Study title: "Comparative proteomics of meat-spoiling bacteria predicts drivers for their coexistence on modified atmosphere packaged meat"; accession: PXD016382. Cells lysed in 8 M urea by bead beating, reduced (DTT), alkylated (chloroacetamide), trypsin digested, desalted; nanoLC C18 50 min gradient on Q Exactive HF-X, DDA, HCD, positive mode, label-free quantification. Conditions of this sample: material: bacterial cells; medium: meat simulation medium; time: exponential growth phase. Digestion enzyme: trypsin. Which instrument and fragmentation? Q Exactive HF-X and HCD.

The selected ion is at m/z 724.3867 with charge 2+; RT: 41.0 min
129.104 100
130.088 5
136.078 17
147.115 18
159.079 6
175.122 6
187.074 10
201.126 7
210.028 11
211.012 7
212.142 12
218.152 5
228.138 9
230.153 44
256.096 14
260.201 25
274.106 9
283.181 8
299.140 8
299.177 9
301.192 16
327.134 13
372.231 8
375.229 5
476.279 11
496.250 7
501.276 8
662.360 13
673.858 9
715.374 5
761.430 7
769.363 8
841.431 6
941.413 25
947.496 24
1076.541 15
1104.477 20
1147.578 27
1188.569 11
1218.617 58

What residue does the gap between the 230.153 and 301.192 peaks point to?
Observed difference: 71.039. Matching residue: alanine (A). Residue mass: 71.037.

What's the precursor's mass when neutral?
From (m/z − 1.00728) × 2 we get 1446.759 Da.

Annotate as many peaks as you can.
y1 at 147.115, y2 at 260.201, y3 at 375.229, y4 at 476.279, y5 at 662.360, y6 at 761.430, y8 at 947.496, y9 at 1076.541, y10 at 1147.578, y11 at 1218.617, y12++ at 673.858, b2 at 230.153, b3 at 301.192, b4 at 372.231, b5 at 501.276, b11 at 1188.569, y1-H2O at 129.104, y1-NH3 at 130.088, b2-H2O at 212.142, b3-H2O at 283.181, precursor-H2O++ at 715.374

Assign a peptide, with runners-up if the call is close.
TKAAEGEVWTDLK
How sure: 0.99
Apparently also in the isolation window: ADSAYGDSWYDAK [z=2] - b2 at 187.074, y2 at 218.152, b3 at 274.106, y4 at 496.250, y6 at 769.363, y8 at 941.413, y9 at 1104.477